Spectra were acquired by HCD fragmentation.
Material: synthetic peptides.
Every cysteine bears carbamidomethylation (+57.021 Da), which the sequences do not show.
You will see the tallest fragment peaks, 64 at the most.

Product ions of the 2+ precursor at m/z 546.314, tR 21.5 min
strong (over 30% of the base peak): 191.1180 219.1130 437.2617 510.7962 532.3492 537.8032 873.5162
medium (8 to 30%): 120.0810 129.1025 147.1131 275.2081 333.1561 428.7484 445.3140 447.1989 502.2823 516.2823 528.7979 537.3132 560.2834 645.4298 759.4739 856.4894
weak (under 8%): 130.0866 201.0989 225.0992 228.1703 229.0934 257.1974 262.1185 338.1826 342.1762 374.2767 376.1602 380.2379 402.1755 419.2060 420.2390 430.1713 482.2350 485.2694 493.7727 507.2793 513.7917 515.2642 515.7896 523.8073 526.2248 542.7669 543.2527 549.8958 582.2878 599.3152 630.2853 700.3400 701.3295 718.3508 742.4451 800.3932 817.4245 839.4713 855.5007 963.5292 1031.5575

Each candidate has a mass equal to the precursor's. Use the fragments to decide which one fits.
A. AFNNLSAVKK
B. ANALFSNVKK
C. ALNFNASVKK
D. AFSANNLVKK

Which one? A, AFNNLSAVKK. Matched b and y ions per candidate: 17 for A, 6 for B, 8 for C and 9 for D.

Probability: 99%
Fragment matches: 191.1180 a2+, 873.5162 y8+, 437.2617 y8++, 532.3492 y5+, 510.7962 y9++, 219.1130 b2+, 537.8032 precursor-NH3++, 759.4739 y7+, 120.0810 imm F, 275.2081 y2+, 645.4298 y6+, 147.1131 y1+, 856.4894 y8-NH3+, 129.1025 y1-H2O+, 502.2823 y9-NH3++, 560.2834 b5+, 428.7484 y8-NH3++, 537.3132 precursor-H2O++, 333.1561 b3+, 447.1989 b4+, 445.3140 y4+, 229.0934 internal NN, 374.2767 y3+, 543.2527 b5-NH3+, 262.1185 internal FN, 742.4451 y7-NH3+, 130.0866 y1-NH3+, 800.3932 b8-NH3+, 817.4245 b8+, 342.1762 internal NNL, 257.1974 y2-H2O+, 701.3295 b7-NH3+, 430.1713 b4-NH3+, 419.2060 a4+, 718.3508 b7+, 630.2853 b6-NH3+, 376.1602 internal FNN, 201.0989 internal NN-CO, 228.1703 internal VK, 700.3400 b7-H2O+, 380.2379 y7++, 855.5007 y8-H2O+